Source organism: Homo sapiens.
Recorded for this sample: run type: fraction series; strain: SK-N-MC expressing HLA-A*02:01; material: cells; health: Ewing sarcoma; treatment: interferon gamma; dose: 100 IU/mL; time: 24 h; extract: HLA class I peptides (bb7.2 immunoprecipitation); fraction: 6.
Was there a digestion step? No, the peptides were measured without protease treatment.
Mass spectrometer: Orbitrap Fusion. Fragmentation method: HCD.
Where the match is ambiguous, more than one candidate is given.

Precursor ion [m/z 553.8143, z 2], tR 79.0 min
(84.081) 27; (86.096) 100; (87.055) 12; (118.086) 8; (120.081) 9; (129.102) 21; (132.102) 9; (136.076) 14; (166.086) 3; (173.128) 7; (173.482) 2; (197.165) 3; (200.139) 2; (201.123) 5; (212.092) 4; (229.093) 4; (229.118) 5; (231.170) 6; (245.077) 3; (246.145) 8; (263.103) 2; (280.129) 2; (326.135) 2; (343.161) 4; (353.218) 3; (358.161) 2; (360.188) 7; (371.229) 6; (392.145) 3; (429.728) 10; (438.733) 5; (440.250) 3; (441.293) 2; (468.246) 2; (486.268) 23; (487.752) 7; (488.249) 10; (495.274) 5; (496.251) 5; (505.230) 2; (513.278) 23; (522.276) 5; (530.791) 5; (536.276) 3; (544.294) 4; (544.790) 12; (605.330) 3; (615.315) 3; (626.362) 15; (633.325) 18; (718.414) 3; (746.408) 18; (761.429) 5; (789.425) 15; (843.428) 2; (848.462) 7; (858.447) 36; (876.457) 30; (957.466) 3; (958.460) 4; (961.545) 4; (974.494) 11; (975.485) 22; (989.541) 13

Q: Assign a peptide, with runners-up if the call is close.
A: RLQDLYSIV (secure)

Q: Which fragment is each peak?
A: y1 +V 118.086, y2 +I 231.170, b4 513.278, b5 +L 626.362, b6 +Y 789.425, b7 +S 876.457, b7++ 438.733, b8 +I 989.541, b8++ 495.274, b4-NH3 496.251, b7-H2O 858.447, b7-H2O++ 429.728, b8-H2O++ 486.268, a6 761.429, a7 848.462, a8 961.545, SI-CO internal 173.128, SI internal 201.123, DL internal 229.118, Imm-L/I 86.096, Imm-Y 136.076
Likely interfering peptide: KLEDFINNI [z=2] - y1 132.102, y2 246.145, y3 360.188, b3 371.229, b5 633.325, b6 746.408, b8 974.494